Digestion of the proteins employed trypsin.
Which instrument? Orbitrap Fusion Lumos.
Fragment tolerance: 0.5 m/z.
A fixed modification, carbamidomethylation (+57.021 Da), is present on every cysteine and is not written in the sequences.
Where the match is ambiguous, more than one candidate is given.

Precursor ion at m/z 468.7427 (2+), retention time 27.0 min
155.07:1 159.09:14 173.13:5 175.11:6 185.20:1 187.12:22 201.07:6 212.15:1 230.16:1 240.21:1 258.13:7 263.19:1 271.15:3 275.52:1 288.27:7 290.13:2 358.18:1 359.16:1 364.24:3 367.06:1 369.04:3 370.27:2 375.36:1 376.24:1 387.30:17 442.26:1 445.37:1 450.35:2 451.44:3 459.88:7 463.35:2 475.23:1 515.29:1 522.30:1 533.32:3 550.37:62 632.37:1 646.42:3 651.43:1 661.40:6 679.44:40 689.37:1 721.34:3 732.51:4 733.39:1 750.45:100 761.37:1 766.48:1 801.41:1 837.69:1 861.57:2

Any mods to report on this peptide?
Modifications to report: none.

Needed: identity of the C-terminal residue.
Residue: arginine (R).

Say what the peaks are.
175.11 → y1 +R
288.27 → y2 +L
387.30 → y3 +V
550.37 → y4 +Y
679.44 → y5 +E
750.45 → y6 +A
187.12 → b2 +GE
258.13 → b3 +A
271.15 → y2-NH3
533.32 → y4-NH3
661.40 → y5-H2O
732.51 → y6-H2O
369.04 → b4-H2O
159.09 → a2
459.88 → precursor-H2O^2

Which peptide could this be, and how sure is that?
GEAEYVLR [0.99]

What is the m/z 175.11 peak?
m/z 175.11 corresponds to y1, i.e. the last residue (R), charge 1+.